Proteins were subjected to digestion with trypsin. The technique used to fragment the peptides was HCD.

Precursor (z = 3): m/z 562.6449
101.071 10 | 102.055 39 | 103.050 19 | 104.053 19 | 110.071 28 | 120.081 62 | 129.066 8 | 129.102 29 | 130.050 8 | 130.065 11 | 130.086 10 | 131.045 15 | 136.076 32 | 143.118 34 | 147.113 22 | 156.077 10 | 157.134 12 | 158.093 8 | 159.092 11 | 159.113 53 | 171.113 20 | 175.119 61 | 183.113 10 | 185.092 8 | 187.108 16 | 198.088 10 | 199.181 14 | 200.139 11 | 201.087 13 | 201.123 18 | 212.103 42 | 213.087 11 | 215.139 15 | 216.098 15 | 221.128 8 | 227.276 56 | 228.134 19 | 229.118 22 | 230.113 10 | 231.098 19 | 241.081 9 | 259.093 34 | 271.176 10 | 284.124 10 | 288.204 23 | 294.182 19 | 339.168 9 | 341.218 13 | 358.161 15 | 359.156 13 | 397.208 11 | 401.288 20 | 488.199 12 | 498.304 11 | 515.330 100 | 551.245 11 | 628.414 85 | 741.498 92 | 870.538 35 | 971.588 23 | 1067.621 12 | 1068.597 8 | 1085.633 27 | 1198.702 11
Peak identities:
- imm(E), 102.055
- a1, 103.050
- b1, 131.045
- y1-NH3, 158.093
- y1, 175.119
- int NT-H2O, 198.088
- int LN-CO, 200.139
- int VE-CO, 201.123
- b2-H2O, 212.103
- int TE-H2O, 213.087
- int NT, 216.098
- int LN, 228.134
- int VE, 229.118
- b2, 230.113
- int TE, 231.098
- int EE-H2O, 241.081
- int EE, 259.093
- y2-NH3, 271.176
- y2, 288.204
- int LLN, 341.218
- int VEE, 358.161
- b3, 359.156
- y3, 401.288
- b4, 488.199
- y4-NH3, 498.304
- y4, 515.330
- y5, 628.414
- y6, 741.498
- y7, 870.538
- y8, 971.588
- y9-H2O, 1067.621
- y9-NH3, 1068.597
- y9, 1085.633
Assignment: (+43.01)-SVEELNTELLNLLR
Reliability: fairly confident, 90%
Calculated monoisotopic mass: 1684.8996 Da
Bonds covered: 13 of 13
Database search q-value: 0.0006
Neutral mass: 1684.913 Da
Order not shown by the fragments: none